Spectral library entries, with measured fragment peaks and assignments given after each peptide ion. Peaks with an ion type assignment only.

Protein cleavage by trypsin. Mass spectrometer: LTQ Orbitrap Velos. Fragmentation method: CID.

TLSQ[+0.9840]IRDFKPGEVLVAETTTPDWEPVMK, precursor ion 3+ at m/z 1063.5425
1603.77   10.8 = y14
1521.75   7.3 = b27 2+
1504.69   35.3 = y13
1456.24   8.7 = b26 2+
1433.66   25.1 = y12
1358.18   37.2 = b24 2+
1304.61   33.3 = y11
1293.66   6.0 = b23 2+
1203.57   33.2 = y10
1200.62   19.3 = b22 2+
1187.60   14.9 = y21 2+
1102.52   40.5 = y9
1094.58   30.2 = b20 2+
1090.59   30.2 = b9
1085.57   13.7 = b20-H2O 2+
1044.05   24.4 = b19 2+
1035.05   14.5 = b19-H2O 2+
1001.47   100.0 = y8
993.53   26.6 = b18 2+
984.53   7.5 = b18-H2O 2+
962.49   35.2 = b8
943.00   29.8 = b17 2+
878.49   17.3 = b16 2+
842.96   21.5 = b15 2+
815.42   35.0 = b7
793.43   12.3 = b14 2+
789.39   24.8 = y6
736.89   5.3 = b13 2+
708.33   9.2 = y12-H2O 2+
700.40   11.2 = b6
603.31   4.8 = y5
595.34   7.3 = int. PGEVLV
585.31   4.8 = y5-H2O
496.28   5.6 = int. PGEVL
474.27   27.8 = y4
383.19   4.5 = int. PGEV
Assignment confidence: 90%